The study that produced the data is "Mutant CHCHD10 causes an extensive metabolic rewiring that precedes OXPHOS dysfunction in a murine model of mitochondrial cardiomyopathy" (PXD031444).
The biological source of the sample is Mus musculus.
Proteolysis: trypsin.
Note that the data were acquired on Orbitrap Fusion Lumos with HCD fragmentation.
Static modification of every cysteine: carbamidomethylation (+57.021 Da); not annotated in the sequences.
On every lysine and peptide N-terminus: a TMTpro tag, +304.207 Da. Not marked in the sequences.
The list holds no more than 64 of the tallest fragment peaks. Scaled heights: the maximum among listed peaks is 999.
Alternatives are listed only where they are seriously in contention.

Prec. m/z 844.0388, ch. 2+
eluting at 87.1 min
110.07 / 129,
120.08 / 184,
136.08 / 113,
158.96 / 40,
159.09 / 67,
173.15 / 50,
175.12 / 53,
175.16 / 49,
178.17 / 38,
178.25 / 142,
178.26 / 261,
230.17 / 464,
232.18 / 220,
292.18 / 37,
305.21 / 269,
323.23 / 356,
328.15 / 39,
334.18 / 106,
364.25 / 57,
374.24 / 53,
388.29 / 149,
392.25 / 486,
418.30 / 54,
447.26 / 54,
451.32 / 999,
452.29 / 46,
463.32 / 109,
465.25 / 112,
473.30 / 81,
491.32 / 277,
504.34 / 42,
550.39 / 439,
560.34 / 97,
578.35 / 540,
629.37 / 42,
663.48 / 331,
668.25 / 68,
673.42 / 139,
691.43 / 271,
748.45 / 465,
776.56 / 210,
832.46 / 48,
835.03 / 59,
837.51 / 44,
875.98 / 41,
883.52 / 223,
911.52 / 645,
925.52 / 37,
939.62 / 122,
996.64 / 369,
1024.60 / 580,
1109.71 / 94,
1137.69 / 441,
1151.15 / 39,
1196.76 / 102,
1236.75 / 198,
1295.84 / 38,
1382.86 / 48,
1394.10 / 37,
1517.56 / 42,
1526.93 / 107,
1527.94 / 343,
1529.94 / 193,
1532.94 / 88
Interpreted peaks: y1 +K 451.32, y2 +V 550.39, y4 +LL 776.56, y5 +Y 939.62, y6 +G 996.64, y8 +SI 1196.76, y9 +V 1295.84, b1 +S 392.25, b2 +V 491.32, b3 +S 578.35, b4 +I 691.43, b5 +G 748.45, b6 +Y 911.52, b7 +L 1024.60, b8 +L 1137.69, b9 +V 1236.75, b2-H2O 473.30, b3-H2O 560.34, b4-H2O 673.42, a1 364.25, a2 463.32, a6 883.52, p-H2O++ 835.03, IGY internal 334.18, IGYL internal 447.26, immonium Y 136.08, tag ion 305.21
Likeliest peptide: SVSIGYLLVK, 0.99
Formula: C67[13C]14H137N13[15N]4O20; Monoisotopic mass: 1686.0577 Da; Share of listed intensity explained: 64%; Bonds covered: 9 of 9; From protein: Collagen alpha-2(IV) chain (Col4a2, P08122); Organism: Mus musculus; Observed mass: 1686.063 Da; Order not fixed by the main ion series: none